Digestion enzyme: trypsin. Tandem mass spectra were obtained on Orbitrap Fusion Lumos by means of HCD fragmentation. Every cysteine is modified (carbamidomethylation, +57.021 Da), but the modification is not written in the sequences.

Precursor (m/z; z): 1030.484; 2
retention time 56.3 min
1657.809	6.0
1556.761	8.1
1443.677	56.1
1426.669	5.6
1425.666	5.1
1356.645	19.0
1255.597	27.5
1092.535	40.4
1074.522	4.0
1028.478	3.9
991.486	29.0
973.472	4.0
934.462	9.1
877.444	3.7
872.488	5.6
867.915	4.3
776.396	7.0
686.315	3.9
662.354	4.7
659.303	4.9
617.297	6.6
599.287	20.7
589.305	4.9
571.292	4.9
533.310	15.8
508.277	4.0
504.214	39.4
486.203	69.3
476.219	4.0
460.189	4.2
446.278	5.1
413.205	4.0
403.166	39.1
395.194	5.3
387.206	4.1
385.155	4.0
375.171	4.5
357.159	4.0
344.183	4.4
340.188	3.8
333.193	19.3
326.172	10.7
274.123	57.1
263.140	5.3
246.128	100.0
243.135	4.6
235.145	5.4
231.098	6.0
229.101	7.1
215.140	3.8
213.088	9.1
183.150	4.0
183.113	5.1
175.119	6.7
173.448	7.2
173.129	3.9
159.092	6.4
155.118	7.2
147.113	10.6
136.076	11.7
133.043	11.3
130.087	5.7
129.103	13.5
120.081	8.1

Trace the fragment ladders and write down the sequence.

Precursor: m/z 1030.484; charge: 2+; neutral mass: 2058.953 Da.

Reading from the C-terminal end, the y series starts at water plus a proton (19.018):
y1 147.113: +128.095 = K
y2 333.193: +186.080 = W
y3 446.278: +113.085 = L/I
y4 533.310: +87.032 = S
y5 662.354: +129.044 = E
y6 776.396: +114.042 = N
y7 877.444: +101.048 = T
y8 934.462: +57.018 = G
y9 991.486: +57.024 = G
y10 1092.535: +101.049 = T
y11 1255.597: +163.062 = Y
y12 1356.645: +101.048 = T
y13 1443.677: +87.032 = S
y14 1556.761: +113.084 = L/I
y15 1657.809: +101.048 = T
Last y ion to MH+: 402.15 = an unread stretch

From a start of one proton (1.007), the b ions read from the N-terminal end:
b2 274.123: +273.116 = a mass that would fit C(+57.02) + L/I, or S + W
b3 403.166: +129.043 = E
b4 504.214: +101.048 = T
b5 617.297: +113.083 = L/I

Sequence with mass gaps: (273.116 Da)ETLSTYTGGTNESLWK. Any L could be I.

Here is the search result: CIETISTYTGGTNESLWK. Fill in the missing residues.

Gap 273.116 -> C[Carbamidomethyl]I (273.115)
The peptide's calculated mass is 2058.957 Da.

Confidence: firm, 99%
Peak labels:
246.128: a2
486.203: b4-H2O
274.123: b2
1443.677: y13
1092.535: y10
504.214: b4
403.166: b3
991.486: y9
1255.597: y11
599.287: b5-H2O
333.193: y2
1356.645: y12
533.310: y4
129.103: y1-H2O
136.076: Imm-Y
133.043: a1
326.172: internal IET-H2O
147.113: y1
934.462: y8
213.088: internal ET-H2O
1556.761: y14
776.396: y6
617.297: b5
159.092: Imm-W
1657.809: y15
231.098: internal ET
130.087: y1-NH3
1426.669: y13-H2O iso1
1425.666: y13-H2O
446.278: y3
589.305: a5
662.354: y5
243.135: internal IE
375.171: a3
344.183: internal IET
387.206: internal SLW
973.472: y9-H2O
1074.522: y10-H2O
476.219: a4
385.155: b3-H2O
686.315: b6-H2O
215.140: internal TI
877.444: y7